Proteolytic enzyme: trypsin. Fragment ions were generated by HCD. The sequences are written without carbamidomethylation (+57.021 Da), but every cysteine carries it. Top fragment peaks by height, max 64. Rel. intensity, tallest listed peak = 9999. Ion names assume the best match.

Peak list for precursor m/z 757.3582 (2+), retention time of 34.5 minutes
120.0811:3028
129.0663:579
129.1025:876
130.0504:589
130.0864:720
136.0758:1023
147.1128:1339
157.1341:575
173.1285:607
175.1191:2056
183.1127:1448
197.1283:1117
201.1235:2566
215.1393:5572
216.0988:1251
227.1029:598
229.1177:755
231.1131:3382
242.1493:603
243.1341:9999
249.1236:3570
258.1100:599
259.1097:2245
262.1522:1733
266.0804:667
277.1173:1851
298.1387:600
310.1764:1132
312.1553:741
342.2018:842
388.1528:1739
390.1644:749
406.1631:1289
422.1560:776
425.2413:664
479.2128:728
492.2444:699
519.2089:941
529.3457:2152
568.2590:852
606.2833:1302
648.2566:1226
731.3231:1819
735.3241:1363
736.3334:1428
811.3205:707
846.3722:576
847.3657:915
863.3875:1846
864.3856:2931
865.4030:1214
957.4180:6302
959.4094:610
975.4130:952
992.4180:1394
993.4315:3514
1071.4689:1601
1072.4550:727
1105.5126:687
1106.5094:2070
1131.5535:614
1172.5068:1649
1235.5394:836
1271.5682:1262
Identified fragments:
- y1, 147.1128
- y2, 310.1764
- y4, 568.2590
- y5, 731.3231
- y7, 957.4180
- y7 2+, 479.2128
- y8, 1071.4689
- y9, 1172.5068
- y10, 1271.5682
- b2, 243.1341
- b3, 342.2018
- y1-H2O, 129.1025
- y1-NH3, 130.0864
- b4-H2O, 425.2413
- a2, 215.1393
- int. PEY, 390.1644
- int. EYE, 422.1560
- int. PEYE, 519.2089
- immonium Y, 136.0758
Sequence: LEVTNPEYEEYK
Match probability: 99%
Could also be: none
PTMs: none
Molecular formula: C68H100N14O25
Calculated mass: 1512.6984 Da
Intensity explained: 39%
Bond coverage: 8 of 11
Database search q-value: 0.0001
Observed mass: 1512.702 Da
Looks chimeric with: EFELEQENTESR [z=2] - y1 175.1191, y2 262.1522, b2 277.1173, b3 406.1631, y5 606.2833, y6 735.3241, y7 863.3875, y9 1105.5126